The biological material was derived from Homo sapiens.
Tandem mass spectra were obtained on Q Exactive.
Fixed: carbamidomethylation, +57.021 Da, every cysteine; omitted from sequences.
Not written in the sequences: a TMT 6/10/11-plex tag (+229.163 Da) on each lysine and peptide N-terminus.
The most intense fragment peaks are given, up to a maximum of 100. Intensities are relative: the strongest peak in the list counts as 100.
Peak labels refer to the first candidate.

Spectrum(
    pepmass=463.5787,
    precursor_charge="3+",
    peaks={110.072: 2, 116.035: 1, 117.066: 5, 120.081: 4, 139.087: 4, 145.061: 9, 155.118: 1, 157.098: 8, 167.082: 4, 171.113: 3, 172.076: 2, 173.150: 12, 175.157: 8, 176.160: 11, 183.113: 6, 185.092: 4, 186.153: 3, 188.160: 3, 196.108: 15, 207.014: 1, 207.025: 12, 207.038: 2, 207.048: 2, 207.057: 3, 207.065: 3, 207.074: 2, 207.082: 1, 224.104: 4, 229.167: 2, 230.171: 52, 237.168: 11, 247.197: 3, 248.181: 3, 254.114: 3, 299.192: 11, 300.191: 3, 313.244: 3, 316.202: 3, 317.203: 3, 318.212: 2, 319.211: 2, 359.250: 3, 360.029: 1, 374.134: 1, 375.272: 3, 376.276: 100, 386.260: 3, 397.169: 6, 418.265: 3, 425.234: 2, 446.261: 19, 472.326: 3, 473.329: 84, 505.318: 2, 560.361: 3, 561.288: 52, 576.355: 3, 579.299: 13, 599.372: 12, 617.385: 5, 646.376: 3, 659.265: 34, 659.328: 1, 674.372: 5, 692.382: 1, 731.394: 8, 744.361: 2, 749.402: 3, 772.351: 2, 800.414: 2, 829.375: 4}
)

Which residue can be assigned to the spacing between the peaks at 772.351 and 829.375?
The match is glycine (G): gap 57.024, residue mass 57.021.

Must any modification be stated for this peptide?
Yes, it has phosphorylation on S1.

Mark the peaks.
y(1) (376.28) | y(2) (473.33) | y(2)^2 (237.17) | y(3) (560.36) | y(4) (617.39) | b(1) (397.17) | b(3) (659.27) | b(4) (772.35) | b(5) (829.38) | y(1)-17 (359.25) | y(4)-18 (599.37) | y(4)-18^2 (300.19) | b(2)-98 (446.26) | b(3)-98 (561.29) | b(4)-98 (674.37) | b(5)-98 (731.39) | a(4) (744.36) | GS-28 internal (117.07) | GS internal (145.06) | SP-28 internal (157.10) | SP-18 internal (167.08) | LG internal (171.11) | SP internal (185.09) | imm(F) (120.08) | tag ion (230.17)

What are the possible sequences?
S[Phospho]FDLGSPK
Certainty: confident

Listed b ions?
b1, b3, b4 and b5.

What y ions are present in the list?
y1, y2, y3 and y4.

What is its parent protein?
Kalirin (KALRN, O60229), residues 1799 to 1806.